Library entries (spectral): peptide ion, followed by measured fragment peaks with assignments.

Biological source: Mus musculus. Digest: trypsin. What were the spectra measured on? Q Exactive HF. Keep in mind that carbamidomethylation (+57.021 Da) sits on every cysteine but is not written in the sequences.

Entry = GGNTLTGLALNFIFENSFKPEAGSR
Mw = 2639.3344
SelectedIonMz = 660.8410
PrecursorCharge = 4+
MZ,I(rel) (%),Annotation
183.1134,2.1,
185.1286,4.1,internal-LA
187.1444,4.9,
197.1284,2.1,
198.0878,1.8,internal-NT-H2O
201.1234,3.7,
202.0828,2.0,internal-NS
216.0981,5.0,internal-NT
228.1335,7.6,internal-LN
229.0930,5.2,b3+
233.1650,13.9,internal-FI-CO
234.1232,13.6,internal-NF-CO
242.1492,6.3,internal-GLA
249.1232,8.9,internal-FE-CO
254.1505,2.1,internal-LTG-H2O
261.1607,9.4,internal-FI
262.1185,7.9,internal-NF
272.1594,8.3,internal-LTG
276.1716,5.0,internal-FK
277.1188,10.6,internal-FE
284.1347,1.8,
285.1185,4.5,
297.1562,3.5,
299.1727,3.8,internal-ALN
302.1466,2.1,y3-NH3+
312.1296,7.3,b4-H2O+
313.1148,3.7,b4-NH3+
319.1727,4.6,y3+
330.1404,9.7,b4+
330.1811,5.6,
331.1372,4.1,internal-NSF-H2O
343.1964,6.7,internal-TGLA
349.1490,1.8,internal-NSF
372.7043,1.8,y7++
375.2025,13.0,internal-LNF
380.1913,6.7,
390.2094,19.5,y4+
391.1604,4.2,internal-FEN
397.2190,3.6,
398.2039,7.0,
408.1871,3.5,
415.2298,1.9,
425.2117,6.2,b5-H2O+
426.1988,4.0,b5-NH3+
428.2869,2.0,
443.2170,1.7,
443.2704,1.8,
446.2413,6.4,y8++
456.2818,3.7,
460.1830,4.2,
468.2819,1.8,
478.1947,4.4,internal-FENS
490.2518,1.8,
514.3043,2.1,
519.2536,5.0,y5+
526.2620,5.4,b6-H2O+
538.2637,5.5,y10-NH3++
546.7756,17.8,y10++
580.2402,2.0,
597.2662,1.9,
599.2888,3.7,
602.2921,4.4,y11-H2O++
602.7911,5.7,y11-H2O++ 13C
611.2949,16.1,y11++
616.3041,100.0,y6+
654.3425,1.7,
675.8248,1.7,y12-H2O++
676.3222,4.7,y12-NH3++
684.8307,60.9,y12++
696.3695,5.8,b8-H2O+
697.3636,5.5,
714.3776,3.7,b8+
725.4380,1.7,
741.3730,23.9,y13++
744.3998,21.9,y7+
749.3971,2.2,
750.3865,3.9,
767.4056,13.3,b9-H2O+
768.3993,9.0,
785.4209,5.4,b9+
814.9059,13.3,y14++
863.4205,5.0,y15-NH3++
871.9282,12.9,y15++
880.4889,4.2,b10-H2O+
881.4724,2.2,b10-NH3+
891.4669,14.4,y8+
928.9728,5.5,
963.9783,3.0,
964.4911,4.0,
978.4995,15.3,y9+
995.5239,1.9,b11-NH3+
1012.5388,3.5,b11+
1075.5215,3.5,y10-NH3+
1092.5452,19.6,y10+
1159.6101,3.9,b12+
1204.5608,3.7,y11-NH3+
1221.5834,12.0,y11+
1351.6384,3.8,y12-NH3+
1368.6523,20.8,y12+
1481.7457,4.5,y13+
$$$$
Confidence: confident, 99%